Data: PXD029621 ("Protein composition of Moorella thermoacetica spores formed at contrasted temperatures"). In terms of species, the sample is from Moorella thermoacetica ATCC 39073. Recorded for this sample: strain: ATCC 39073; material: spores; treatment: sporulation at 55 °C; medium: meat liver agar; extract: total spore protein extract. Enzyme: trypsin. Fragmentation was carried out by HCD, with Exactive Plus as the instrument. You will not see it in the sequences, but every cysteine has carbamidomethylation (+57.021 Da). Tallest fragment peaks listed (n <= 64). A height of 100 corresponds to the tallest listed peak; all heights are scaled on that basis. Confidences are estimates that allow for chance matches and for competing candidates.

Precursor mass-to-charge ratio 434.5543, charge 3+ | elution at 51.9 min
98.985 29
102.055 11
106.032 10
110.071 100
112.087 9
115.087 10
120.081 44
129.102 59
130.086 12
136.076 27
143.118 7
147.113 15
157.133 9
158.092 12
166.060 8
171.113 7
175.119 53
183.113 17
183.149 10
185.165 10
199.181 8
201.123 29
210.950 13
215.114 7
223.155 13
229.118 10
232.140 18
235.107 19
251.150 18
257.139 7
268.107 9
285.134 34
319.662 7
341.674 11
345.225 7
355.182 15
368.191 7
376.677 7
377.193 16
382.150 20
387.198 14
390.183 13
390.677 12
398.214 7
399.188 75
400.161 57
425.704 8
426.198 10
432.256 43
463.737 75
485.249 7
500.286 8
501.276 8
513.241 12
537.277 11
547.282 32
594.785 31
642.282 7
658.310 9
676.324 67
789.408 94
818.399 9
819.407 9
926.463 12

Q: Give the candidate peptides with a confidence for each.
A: IDFHLEDSLGR
Certainty: secure, 99%

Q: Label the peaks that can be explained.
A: 110.071 -> imm. H, 789.408 -> y7, 463.737 -> y8 2+, 676.324 -> y6, 400.161 -> int(DFH), 175.119 -> y1, 120.081 -> imm. F, 432.256 -> y4, 285.134 -> int(FH), 547.282 -> y5, 594.785 -> y10 2+, 201.123 -> a2, 251.150 -> int(HL), 232.140 -> y2, 223.155 -> int(HL-CO), 926.463 -> y8, 158.092 -> y1-NH3, 513.241 -> b4, 102.055 -> imm. E, 537.277 -> y9 2+, 229.118 -> b2, 658.310 -> y6-H2O, 112.087 -> imm. R-NH3, 143.118 -> int(LG-CO), 257.139 -> int(FH-CO), 485.249 -> a4, 215.114 -> y2-NH3, 345.225 -> y3, 171.113 -> int(LG)

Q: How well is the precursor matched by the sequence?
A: By calculation the m/z is 434.5543, which means an error of -0.1 ppm.

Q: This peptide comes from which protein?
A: Threonine--tRNA ligase (thrS, Q2RHM9), residues 463 to 473 (shared; other genes: 1).